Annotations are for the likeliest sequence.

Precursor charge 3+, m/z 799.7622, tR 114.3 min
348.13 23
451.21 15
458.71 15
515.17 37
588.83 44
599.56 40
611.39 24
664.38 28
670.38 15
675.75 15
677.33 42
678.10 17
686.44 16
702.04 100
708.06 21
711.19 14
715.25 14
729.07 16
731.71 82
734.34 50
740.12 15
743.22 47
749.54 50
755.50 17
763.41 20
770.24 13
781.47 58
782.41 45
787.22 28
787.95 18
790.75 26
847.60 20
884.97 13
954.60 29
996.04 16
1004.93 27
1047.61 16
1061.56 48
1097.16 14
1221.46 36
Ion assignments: 1221.46 -> y(12), 734.34 -> b(4), 847.60 -> b(5), 1047.61 -> b(7), 715.25 -> b(11)^2+, 790.75 -> b(12)^2+, 954.60 -> b(15)^2+, 1004.93 -> b(16)^2+, 1061.56 -> b(17)^2+, 1097.16 -> b(18)^2+, 996.04 -> b(16)-H2O^2+
First choice: [TMTpro]-QITSISIEPGVEVEVTIADA with a sodium ion in place of a proton (+21.982 Da) (unlocalised)
ID confidence: uncertain, 40%
Other possibilities: none
Neutral mass: 2396.265 Da

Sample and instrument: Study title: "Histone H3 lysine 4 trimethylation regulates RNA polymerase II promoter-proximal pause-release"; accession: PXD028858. Sample source (organism): Mus musculus. Sample details: strain: E14 embryonic stem cells, DPY30-mAID; material: cells; extract: immunoprecipitate; mixed conditions: vehicle (DMSO) 0 h and auxin 8 h; anti-RNA polymerase II and IgG control pull-downs. The sample was digested using trypsin. The spectra come from Orbitrap Fusion Lumos, and fragmentation was by CID. Fragment tolerance: 0.5 m/z.